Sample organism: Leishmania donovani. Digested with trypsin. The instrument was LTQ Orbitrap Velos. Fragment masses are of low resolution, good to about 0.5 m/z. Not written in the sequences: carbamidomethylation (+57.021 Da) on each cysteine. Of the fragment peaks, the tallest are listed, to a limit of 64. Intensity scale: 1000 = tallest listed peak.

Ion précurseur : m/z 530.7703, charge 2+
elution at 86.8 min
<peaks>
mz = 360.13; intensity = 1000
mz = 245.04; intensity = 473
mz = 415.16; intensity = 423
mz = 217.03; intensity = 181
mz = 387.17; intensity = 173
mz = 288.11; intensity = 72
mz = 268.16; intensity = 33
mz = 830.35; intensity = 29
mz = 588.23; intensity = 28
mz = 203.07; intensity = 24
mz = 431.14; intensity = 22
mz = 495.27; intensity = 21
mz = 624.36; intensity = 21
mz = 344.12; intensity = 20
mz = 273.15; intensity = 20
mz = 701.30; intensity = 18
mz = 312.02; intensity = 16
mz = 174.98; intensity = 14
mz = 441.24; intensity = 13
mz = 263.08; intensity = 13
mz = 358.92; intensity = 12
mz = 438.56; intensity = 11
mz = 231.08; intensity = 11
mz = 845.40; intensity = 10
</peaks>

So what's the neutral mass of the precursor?
That works out to 1059.526 Da: (m/z − 1.00728) × 2.

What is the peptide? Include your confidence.
  VMELFEHR | 99%

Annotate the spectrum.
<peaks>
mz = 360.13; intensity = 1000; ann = b3
mz = 245.04; intensity = 473; ann = ?
mz = 415.16; intensity = 423; ann = ?
mz = 217.03; intensity = 181; ann = ?
mz = 387.17; intensity = 173; ann = ?
mz = 288.11; intensity = 72; ann = ?
mz = 268.16; intensity = 33; ann = ?
mz = 830.35; intensity = 29; ann = y6
mz = 588.23; intensity = 28; ann = y4
mz = 203.07; intensity = 24; ann = a2
mz = 431.14; intensity = 22; ann = ?
mz = 495.27; intensity = 21; ann = ?
mz = 624.36; intensity = 21; ann = ?
mz = 344.12; intensity = 20; ann = ?
mz = 273.15; intensity = 20; ann = ?
mz = 701.30; intensity = 18; ann = ?
mz = 312.02; intensity = 16; ann = ?
mz = 174.98; intensity = 14; ann = ?
mz = 441.24; intensity = 13; ann = y3
mz = 263.08; intensity = 13; ann = ?
mz = 358.92; intensity = 12; ann = ?
mz = 438.56; intensity = 11; ann = ?
mz = 231.08; intensity = 11; ann = b2
mz = 845.40; intensity = 10; ann = ?
</peaks>

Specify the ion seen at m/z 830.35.
That's y6 at m/z 830.35, in other words the last 6 residues (ELFEHR), charge 1+.

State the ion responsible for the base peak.
m/z 360.13 is assigned as b3, that is, the first 3 residues (VME), charge 1+.